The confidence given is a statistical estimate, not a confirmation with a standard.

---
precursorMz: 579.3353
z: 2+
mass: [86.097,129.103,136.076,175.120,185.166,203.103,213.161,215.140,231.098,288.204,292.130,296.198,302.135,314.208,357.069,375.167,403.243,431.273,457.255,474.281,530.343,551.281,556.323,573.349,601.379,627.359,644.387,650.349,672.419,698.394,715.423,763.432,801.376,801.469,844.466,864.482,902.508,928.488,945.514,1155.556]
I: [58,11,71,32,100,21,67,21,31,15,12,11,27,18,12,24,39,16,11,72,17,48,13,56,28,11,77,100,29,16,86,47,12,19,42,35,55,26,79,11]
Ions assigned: y1 +R at 175.120 | y3 +GK(+43.01) at 403.243 | y4 +A at 474.281 | y5 +V at 573.349 | y6 +A at 644.387 | y7 +A at 715.423 | y8 +E at 844.466 | y9 +T at 945.514 | b2 +VL at 213.161 | b3 +T at 314.208 | y4-17 at 457.255 | y5-17 at 556.323 | y6-17 at 627.359 | y7-17 at 698.394 | y9-17 at 928.488 | b3-18 at 296.198 | a2 at 185.166 | int. TE-28 at 203.103 | int. LT at 215.140 | int. TE at 231.098 | int. TEA at 302.135 | immonium L/I at 86.097
Peptide candidates: {"VLTEAAVAGK(+43.01)R": "very likely"}
PTMs: carbamylation on K10 | Molecular formula: C49H88N16O16 | Calculated mass: 1156.6564 Da | Error: -0.3 ppm | Bonds covered: 8 of 10 | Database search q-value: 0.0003 | Species: Enterobacter cloacae | Measured neutral mass: 1156.656 Da

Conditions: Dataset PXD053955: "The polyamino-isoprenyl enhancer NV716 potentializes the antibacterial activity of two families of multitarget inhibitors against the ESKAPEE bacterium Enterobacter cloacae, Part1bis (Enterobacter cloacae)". Organism: Enterobacter cloacae. Experimental condition: strain: ATCC 23355; material: cell lysate; extract: streptavidin enrichment of click-labelled proteins. Proteins were digested with trypsin. Recorded on Q Exactive Plus. The peak lists were processed by MaxQuant, which moves fragments of known charge to their 1+ m/z.